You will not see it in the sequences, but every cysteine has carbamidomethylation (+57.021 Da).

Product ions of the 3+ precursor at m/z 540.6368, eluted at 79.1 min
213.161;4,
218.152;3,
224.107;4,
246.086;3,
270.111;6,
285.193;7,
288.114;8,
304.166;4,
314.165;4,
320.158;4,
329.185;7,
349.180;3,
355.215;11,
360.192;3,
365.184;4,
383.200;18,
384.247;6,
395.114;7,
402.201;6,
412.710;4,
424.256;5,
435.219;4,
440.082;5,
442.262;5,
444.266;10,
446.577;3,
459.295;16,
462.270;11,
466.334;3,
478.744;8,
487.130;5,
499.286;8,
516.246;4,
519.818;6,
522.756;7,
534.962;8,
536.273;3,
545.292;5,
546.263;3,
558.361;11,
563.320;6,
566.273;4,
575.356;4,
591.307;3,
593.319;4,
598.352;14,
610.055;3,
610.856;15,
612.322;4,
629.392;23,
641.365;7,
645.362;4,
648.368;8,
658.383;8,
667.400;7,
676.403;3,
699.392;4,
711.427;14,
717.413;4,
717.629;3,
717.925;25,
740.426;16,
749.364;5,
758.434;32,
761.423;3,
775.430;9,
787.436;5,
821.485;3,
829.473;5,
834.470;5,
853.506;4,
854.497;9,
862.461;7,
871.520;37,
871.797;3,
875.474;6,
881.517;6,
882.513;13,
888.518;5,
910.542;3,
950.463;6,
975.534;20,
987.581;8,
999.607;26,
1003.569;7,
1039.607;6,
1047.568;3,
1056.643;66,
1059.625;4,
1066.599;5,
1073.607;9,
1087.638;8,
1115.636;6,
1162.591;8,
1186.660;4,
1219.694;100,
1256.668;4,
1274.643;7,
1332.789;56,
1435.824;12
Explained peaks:
y2	218.152
b3-H2O	270.111
b3	288.114
y3-NH3	329.185
b4-H2O	383.200
internal TLYG	435.219
y4-NH3	442.262
y4	459.295
internal LYGK	462.270
y10-H2O^2	519.818
p-NH3^3	534.962
b5-H2O	546.263
y5	558.361
y6	629.392
y12-NH3^2	658.383
y13^2	717.413
y7-H2O	740.426
b7	749.364
y7	758.434
a8	834.470
y8-H2O	853.506
y8-NH3	854.497
b8	862.461
y8	871.520
y9	999.607
y10-NH3	1039.607
y10	1056.643
y11	1219.694
b12-H2O	1256.668
y12	1332.789
Peptide call: DATLYGKLEAVLQAK
How sure: very high
Chemical formula: C73H122N18O23
Precursor error: -2.7 ppm
Share of listed intensity explained: 54%
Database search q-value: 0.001
Cleavage: one end was not made by the enzyme

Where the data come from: Proteins were cut into peptides with trypsin. Instrument of acquisition: timsTOF Pro.